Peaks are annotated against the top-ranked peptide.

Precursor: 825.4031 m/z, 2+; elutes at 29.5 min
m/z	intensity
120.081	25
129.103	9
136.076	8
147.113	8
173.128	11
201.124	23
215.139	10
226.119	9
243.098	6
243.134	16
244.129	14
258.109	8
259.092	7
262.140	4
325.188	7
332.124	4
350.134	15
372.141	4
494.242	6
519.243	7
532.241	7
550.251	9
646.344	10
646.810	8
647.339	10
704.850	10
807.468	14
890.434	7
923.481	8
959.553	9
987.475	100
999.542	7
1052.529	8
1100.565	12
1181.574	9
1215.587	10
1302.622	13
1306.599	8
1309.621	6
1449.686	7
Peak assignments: y8 987.475, y8²⁺ 494.242, y9 +L 1100.565, y10 +D 1215.587, y11 +S 1302.622, y12 +F 1449.686, b2 +SL 201.124, b5 +FSD 550.251, b5-H2O 532.241, a2 173.128, int EL-CO 215.139, int EL 243.134, int FSD-H2O 332.124, int FSD 350.134, immonium F 120.081
Potential peptides:
  SLFSDLPEDTELQR, 0.99
Modifications: none
Chemical formula: C71H112N18O27
Calculated mass: 1648.7944 Da
Matched intensity: 57%
Bonds covered: 5 of 13
Protein: Rhotekin (RTKN, Q9BST9)
Protein's organism: Homo sapiens

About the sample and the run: This sample is of Homo sapiens origin. For these spectra the fragmentation method was HCD.